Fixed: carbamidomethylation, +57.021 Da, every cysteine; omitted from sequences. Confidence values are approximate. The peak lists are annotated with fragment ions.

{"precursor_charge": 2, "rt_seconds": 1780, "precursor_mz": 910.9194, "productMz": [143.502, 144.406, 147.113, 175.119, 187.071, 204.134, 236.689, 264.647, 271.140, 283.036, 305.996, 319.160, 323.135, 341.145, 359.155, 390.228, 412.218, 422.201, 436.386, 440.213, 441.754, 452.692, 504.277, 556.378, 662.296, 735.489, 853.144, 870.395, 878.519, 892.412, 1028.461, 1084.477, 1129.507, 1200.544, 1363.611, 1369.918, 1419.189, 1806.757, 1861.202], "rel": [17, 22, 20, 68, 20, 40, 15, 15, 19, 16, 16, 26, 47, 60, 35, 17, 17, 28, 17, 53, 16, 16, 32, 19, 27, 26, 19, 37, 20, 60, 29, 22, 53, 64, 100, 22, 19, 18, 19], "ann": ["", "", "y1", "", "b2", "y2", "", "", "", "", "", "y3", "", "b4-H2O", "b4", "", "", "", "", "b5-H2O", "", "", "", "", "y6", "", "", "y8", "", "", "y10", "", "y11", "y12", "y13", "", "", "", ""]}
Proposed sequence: EGATVYATGTHADVEDGK (confident, 99%)
Chemical formula: C76H117N21O31; Calculated monoisotopic mass: 1819.8224 Da; Error: +1.0 ppm; Bond coverage: 11 of 17; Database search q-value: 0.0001; From protein: Pyrroline-5-carboxylate reductase (pycr1b, A0A671TLE3); Position in protein: 139-156; Organism: Sparus aurata; Neutral mass: 1819.824 Da; Stretches of unproven order: E1-G2, A3-T4, G9-T10, H11-A12, D13-E15

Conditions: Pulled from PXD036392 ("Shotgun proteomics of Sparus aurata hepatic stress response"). The sample was taken from Sparus aurata. Peptides were produced with trypsin as the protease. The peptides were measured on Q Exactive.